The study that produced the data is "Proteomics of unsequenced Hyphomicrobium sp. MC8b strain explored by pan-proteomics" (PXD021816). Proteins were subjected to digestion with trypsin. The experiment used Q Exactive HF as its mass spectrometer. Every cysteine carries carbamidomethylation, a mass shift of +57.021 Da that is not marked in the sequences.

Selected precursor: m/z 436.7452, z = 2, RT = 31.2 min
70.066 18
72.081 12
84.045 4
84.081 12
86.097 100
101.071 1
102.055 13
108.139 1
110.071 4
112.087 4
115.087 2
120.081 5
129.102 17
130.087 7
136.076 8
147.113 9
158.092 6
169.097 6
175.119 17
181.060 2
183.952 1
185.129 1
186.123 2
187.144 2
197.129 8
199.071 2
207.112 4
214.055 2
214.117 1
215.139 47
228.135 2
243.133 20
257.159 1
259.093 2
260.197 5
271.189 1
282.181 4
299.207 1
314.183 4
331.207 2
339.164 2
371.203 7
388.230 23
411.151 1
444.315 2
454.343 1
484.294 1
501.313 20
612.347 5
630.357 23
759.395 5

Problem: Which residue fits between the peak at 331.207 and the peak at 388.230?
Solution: With a residue mass of 57.021, glycine (G) matches the gap of 57.023.

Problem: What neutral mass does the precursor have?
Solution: 871.476 Da, found by subtracting 1.00728 from the m/z and multiplying the difference by 2.

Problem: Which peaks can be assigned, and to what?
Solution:
175.119 y1
331.207 y3
388.230 y4
501.313 y5
630.357 y6
759.395 y7
243.133 b2
158.092 y1-NH3
257.159 y2-NH3
314.183 y3-NH3
371.203 y4-NH3
612.347 y6-H2O
215.139 a2
214.117 int GGV
228.135 int LGG
259.093 int EE
72.081 V immonium
84.045 E-H2O immonium
86.097 L/I immonium
102.055 E immonium
112.087 R-NH3 immonium

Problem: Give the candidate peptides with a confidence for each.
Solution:
* LEELGGVR [0.99]

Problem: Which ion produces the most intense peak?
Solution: m/z 86.097 corresponds to L/I immonium, i.e. the immonium ion of leucine or isoleucine.

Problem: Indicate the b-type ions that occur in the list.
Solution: b2.

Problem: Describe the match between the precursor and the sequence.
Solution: Calculated m/z: 436.7454; error: -0.6 ppm.